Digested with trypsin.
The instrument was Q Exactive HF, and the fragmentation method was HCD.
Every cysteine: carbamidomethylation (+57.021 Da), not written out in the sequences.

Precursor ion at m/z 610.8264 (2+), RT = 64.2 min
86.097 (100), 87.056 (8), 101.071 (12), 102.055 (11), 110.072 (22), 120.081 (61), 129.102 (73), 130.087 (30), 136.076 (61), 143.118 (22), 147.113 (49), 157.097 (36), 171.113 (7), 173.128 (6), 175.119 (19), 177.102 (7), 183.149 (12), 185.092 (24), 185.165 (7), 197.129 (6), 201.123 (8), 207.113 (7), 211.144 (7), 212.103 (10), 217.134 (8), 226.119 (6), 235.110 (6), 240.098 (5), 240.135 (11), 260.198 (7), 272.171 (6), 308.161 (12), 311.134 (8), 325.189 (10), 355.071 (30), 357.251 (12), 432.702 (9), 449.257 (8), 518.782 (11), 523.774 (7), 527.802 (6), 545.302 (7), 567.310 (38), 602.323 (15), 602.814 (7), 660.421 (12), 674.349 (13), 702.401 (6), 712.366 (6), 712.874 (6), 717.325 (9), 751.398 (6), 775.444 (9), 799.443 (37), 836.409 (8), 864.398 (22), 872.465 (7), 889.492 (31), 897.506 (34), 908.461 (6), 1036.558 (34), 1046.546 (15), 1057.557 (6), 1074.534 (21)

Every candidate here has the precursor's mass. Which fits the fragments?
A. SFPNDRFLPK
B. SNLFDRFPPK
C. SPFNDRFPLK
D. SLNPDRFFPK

C. Matches (b and y ions) = 11 for A, 3 for B, 14 for C and 4 for D.

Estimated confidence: 99%
What each peak is: Imm-L/I (86.10), Imm-N (87.06), Imm-F (120.08), y1-H2O+ (129.10), y1-NH3+ (130.09), y1+ (147.11), a2+ (157.10), int PL-CO (183.15), b2+ (185.09), int PL (211.14), y2+ (260.20), y3+ (357.25), b7++ (432.70), y8++ (518.78), y9++ (567.31), y5+ (660.42), b6+ (717.33), y6+ (775.44), a7+ (836.41), b7+ (864.40), y7-NH3+ (872.47), y7+ (889.49), y8+ (1036.56), a9+ (1046.55), b9+ (1074.53)